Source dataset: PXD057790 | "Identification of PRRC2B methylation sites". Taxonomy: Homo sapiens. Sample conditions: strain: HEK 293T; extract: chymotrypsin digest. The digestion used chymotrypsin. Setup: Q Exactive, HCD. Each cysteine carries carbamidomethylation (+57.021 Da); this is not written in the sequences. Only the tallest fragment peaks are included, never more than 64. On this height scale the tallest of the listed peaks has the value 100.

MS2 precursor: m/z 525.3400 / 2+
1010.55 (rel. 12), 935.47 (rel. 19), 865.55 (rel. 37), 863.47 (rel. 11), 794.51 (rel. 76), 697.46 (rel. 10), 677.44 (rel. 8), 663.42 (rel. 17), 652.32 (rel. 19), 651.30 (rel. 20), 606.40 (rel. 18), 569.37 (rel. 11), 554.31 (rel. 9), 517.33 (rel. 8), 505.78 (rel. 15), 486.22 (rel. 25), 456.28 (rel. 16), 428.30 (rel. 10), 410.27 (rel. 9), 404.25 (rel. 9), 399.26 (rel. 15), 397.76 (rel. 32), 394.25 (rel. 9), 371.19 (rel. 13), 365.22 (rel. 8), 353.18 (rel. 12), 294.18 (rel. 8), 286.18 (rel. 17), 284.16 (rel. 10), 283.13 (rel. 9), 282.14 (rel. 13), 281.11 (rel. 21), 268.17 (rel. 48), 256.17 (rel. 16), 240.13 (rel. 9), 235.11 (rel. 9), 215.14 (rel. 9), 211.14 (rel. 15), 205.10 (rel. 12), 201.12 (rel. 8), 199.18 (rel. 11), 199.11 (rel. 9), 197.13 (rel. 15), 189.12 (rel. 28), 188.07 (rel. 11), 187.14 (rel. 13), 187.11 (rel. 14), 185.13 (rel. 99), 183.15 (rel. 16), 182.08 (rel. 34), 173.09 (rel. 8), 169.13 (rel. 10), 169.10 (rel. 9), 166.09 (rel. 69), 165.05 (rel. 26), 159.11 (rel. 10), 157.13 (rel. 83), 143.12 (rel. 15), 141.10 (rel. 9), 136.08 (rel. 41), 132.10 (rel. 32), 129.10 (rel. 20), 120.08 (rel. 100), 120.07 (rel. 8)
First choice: ALAPKIGPLGL (99%)
PTMs: none
Chemical formula: C50H88N12O12
Monoisotopic mass: 1048.6645 Da
Precursor mass error: +0.9 ppm
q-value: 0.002
Protein match: Large ribosomal subunit protein uL11 (RPL12, P30050)
Observed mass: 1048.665 Da
Labelled peaks:
y1+ 132.10
a2+ 157.13
b2+ 185.13
y2+ 189.12
b3+ 256.17
int. IGP 268.17
y8++ 397.76
y4+ 399.26
int. LAPK 410.27
y5+ 456.28
y6+ 569.37
int. PKIGPL 606.40
y7+ 697.46
y8+ 794.51
y9+ 865.55